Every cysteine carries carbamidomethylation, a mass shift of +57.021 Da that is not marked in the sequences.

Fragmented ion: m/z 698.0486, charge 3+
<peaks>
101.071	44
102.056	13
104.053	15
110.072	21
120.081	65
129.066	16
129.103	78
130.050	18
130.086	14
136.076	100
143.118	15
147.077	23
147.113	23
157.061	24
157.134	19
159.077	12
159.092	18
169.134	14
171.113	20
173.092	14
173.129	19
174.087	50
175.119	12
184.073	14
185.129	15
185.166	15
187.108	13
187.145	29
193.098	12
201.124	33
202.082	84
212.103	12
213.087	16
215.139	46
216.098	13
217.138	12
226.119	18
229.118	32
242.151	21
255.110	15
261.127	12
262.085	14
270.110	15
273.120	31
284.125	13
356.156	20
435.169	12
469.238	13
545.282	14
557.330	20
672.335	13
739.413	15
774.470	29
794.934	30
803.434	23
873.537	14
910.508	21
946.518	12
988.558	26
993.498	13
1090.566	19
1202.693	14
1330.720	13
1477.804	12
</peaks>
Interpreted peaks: 202.082 b2 | 129.103 y1-18 | 120.081 imm(F) | 174.087 a2 | 101.071 imm(Q) | 273.120 b3 | 794.934 y14-17^2 | 774.470 y7 | 988.558 y9 | 147.113 y1 | 803.434 y14^2 | 910.508 y16^2 | 356.156 b4-18 | 255.110 b3-18 | 739.413 y13^2 | 184.073 b2-18 | 130.086 y1-17 | 1202.693 y11 | 873.537 y8 | 469.238 b5-18 | 1477.804 y13
Plausible peptides:
#1 NSATIQFQTLDVTLDKAVK | very high
Theoretical neutral mass: 2091.1212 Da; Error: +1.3 ppm; Bonds covered: 9 of 18; Protein: Uncharacterized protein (MARPO_0112s0050, A0A2R6WC40); Species: Marchantia polymorpha; Residues the ladder does not order: N1-S2, T4-I5, F7-Q8, T9-L10, T13-V18

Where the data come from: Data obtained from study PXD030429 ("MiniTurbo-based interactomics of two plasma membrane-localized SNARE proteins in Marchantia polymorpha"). Sampled organism(s): Marchantia polymorpha. The peptides come from proteins digested with trypsin. Peptides were fragmented with HCD and the spectra were recorded on Q Exactive.